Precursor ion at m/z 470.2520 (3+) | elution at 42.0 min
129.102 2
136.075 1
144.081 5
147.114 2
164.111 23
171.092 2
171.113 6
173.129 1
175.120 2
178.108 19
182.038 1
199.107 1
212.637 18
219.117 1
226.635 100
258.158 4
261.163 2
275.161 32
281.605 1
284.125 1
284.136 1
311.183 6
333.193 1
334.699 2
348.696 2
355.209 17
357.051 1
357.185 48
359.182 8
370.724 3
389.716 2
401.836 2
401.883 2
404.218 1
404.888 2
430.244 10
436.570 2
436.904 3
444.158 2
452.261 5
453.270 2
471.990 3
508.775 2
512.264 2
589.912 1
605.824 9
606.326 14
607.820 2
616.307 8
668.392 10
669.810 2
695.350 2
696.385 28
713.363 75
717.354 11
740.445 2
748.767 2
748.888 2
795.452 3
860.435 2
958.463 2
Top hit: RTPPPFPGEPWK (99%)
Formula: C68H97N17O16
Explained intensity: 72%
Backbone bonds with an ion: 9 of 11
From protein: Heat shock protein beta-8 (HSPB8, Q9UJY1)
Protein positions: 86-97
Peak annotations:
- 226.635: b4++
- 713.363: y6
- 357.185: y6++
- 275.161: b5++
- 696.385: b6
- 178.108: b3++
- 355.209: b3
- 430.244: y3
- 668.392: a6
- 616.307: y5
- 171.113: internal TP-CO
- 452.261: b4
- 258.158: b2
- 695.350: y6-H2O
- 860.435: y7
- 147.114: y1
- 348.696: b6++
- 129.102: y1-H2O
- 199.107: internal TP
- 333.193: y2
- 284.125: internal PGE

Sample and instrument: The sample was sourced from Homo sapiens. Fragmentation by HCD.